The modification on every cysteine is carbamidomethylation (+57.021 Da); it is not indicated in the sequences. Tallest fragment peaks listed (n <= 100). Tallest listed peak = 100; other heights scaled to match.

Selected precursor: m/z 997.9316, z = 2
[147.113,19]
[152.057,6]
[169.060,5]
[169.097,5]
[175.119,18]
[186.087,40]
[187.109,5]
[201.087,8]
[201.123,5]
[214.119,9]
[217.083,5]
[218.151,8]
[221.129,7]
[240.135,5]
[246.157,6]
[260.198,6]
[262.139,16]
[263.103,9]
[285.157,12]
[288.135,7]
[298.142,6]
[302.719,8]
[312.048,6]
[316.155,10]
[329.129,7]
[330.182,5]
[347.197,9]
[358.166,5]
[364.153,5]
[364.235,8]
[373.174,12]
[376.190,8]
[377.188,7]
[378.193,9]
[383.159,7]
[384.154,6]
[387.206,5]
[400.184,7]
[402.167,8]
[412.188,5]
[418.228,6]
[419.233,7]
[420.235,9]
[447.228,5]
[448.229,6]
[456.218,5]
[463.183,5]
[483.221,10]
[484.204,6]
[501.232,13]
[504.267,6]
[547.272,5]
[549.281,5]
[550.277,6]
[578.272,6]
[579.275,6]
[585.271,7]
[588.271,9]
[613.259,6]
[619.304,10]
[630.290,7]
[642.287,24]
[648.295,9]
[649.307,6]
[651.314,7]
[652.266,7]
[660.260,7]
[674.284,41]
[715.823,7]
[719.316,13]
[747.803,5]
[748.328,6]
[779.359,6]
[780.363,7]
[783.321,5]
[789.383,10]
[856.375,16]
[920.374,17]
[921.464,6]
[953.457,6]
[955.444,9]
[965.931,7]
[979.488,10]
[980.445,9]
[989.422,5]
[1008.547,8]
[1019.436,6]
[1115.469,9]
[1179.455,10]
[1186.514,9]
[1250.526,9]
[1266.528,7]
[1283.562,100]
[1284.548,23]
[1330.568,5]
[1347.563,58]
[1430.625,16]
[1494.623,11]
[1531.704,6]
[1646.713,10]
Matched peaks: y1+ +R 175.119, y5+ 652.266, y6+ +M 783.321, y7+ +H 920.374, y8+ +V 1019.436, y9+ +C 1179.455, y10+ +A 1250.526, y11+ +P 1347.563, y11++ 674.284, y12+ +F 1494.623, y12++ 747.803, b2+ +AN 186.087, b3+ +V 285.157, b4+ +D 400.184, b5+ +T 501.232, b6+ +F 648.295, y5-CH4SO+ 588.271, y6-CH4SO+ 719.316, y7-CH4SO+ 856.375, y8-CH4SO+ 955.444, y9-CH4SO+ 1115.469, y10-CH4SO+ 1186.514, y11-CH4SO+ 1283.562, y11-CH4SO++ 642.287, y12-CH4SO+ 1430.625, y12-CH4SO++ 715.823, y14-CH4SO+ 1646.713, b2-NH3+ 169.060, b4-NH3+ 383.159, b5-H2O+ 483.221, b5-NH3+ 484.204, b6-H2O+ 630.290, p-CH4SO++ 965.931, p-NH3++ 989.422, int PAC 329.129, int DTF 364.153
Putative IDs:
1) ANVDTFPACVHMM(ox)SNER, 0.80
2) ANVDTFPACVHM(ox)MSNER, 0.15
The fragments leave the site open.
Protein match: Large ribosomal subunit protein uL16 (rpl-10L, Q09533)
Residues: 41-57
Measured neutral mass: 1993.849 Da

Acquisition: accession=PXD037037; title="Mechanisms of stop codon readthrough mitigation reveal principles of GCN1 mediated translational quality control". The study covers Caenorhabditis elegans and Homo sapiens. Proteins were subjected to digestion with trypsin. Acquisition: HCD on Q Exactive HF.